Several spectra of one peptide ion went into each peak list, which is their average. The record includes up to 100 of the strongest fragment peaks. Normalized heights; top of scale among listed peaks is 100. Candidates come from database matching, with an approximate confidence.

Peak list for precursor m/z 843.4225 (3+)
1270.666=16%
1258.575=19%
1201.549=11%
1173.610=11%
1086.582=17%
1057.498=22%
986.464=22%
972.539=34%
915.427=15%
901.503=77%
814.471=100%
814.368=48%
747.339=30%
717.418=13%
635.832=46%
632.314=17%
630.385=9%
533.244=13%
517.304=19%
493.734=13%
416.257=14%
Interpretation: FTHFVDPAAASGGPSNASPSLTGLAR
Conf.: 99%
Explained intensity: 100% | Bonds covered: 17 of 25 | Stretches of unproven order: F1-F4, P7-A8, S11-G12, G23-R26
Ion assignments: 814.471 (y8) | 901.503 (y9) | 814.368 (b17^2+) | 635.832 (y13^2+) | 972.539 (y10) | 747.339 (b6) | 986.464 (b9) | 1057.498 (b10) | 1258.575 (b13) | 517.304 (y5) | 632.314 (b5) | 1086.582 (y11) | 1270.666 (y13) | 915.427 (b8) | 416.257 (y4) | 717.418 (y7) | 493.734 (b9^2+) | 533.244 (b4) | 1173.610 (y12) | 1201.549 (b12) | 630.385 (y6)

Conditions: The sample was taken from Zea mays. Peptide fragmentation: CID.